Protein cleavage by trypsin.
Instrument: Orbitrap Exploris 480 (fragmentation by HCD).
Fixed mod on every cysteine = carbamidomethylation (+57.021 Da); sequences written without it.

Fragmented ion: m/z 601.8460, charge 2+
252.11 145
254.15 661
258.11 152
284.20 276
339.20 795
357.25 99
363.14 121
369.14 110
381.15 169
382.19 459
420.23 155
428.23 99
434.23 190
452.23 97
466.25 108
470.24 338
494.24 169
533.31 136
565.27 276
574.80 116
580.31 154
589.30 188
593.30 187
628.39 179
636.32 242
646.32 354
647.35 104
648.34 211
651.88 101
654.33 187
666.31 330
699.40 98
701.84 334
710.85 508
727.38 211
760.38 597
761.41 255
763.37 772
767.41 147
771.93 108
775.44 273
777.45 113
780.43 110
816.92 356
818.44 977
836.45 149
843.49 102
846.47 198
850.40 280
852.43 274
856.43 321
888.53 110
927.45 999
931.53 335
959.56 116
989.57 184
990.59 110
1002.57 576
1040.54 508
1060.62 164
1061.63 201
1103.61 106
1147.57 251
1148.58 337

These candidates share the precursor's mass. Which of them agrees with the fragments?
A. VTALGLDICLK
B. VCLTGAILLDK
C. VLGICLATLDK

VTALGLDICLK, labeled A. Matched b and y ions stand at 7 for A, 1 for B and 1 for C.

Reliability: secure, 99%
Labelled peaks: 254.15 [b3-H2O], 420.23 [y3], 533.31 [y4], 648.34 [y5], 818.44 [y7], 931.53 [y8], 1002.57 [y9], 1103.61 [y10]
Likely co-fragmented peptide: VALVEGGHIAEFYLER, 3+, precursor 601.65. Ions: 284.20 [b3], 580.31 [y4], 727.38 [y5], 856.43 [y6], 927.45 [y7], 1040.54 [y8]